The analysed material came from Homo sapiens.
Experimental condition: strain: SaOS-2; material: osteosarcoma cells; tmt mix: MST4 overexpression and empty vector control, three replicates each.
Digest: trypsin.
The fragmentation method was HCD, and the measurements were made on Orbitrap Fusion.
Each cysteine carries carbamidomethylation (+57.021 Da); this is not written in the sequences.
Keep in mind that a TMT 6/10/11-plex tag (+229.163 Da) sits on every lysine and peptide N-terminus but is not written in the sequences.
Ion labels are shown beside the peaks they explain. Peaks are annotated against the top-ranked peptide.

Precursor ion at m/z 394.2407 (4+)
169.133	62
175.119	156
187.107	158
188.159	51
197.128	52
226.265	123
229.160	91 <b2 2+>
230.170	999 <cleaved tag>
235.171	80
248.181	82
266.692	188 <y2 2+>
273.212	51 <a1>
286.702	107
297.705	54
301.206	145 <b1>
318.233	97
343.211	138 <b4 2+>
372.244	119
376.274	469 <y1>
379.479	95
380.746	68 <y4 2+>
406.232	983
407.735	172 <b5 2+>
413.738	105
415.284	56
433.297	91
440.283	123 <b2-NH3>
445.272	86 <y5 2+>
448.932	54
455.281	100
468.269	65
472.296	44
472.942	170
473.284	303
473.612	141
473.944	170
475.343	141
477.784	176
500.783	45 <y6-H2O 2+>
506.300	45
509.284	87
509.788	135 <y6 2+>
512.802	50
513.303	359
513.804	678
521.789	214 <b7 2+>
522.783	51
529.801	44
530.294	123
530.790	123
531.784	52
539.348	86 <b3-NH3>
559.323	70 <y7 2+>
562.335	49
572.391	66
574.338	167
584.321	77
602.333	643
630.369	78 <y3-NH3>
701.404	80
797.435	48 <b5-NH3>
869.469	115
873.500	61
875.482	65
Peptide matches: {"ARVEELDRK": "99%"}
Mods: only the fixed ones; Molecular formula: C62[13C]8H122N18[15N]2O20; Calculated monoisotopic mass: 1572.9353 Da; Precursor error: -1.0 ppm; Intensity explained: 32%; Bonds covered: 7 of 8; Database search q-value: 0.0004; From protein: Structural maintenance of chromosomes protein 3 (SMC3, Q9UQE7); Position in protein: 446-454; Stretches of unproven order: L6-D7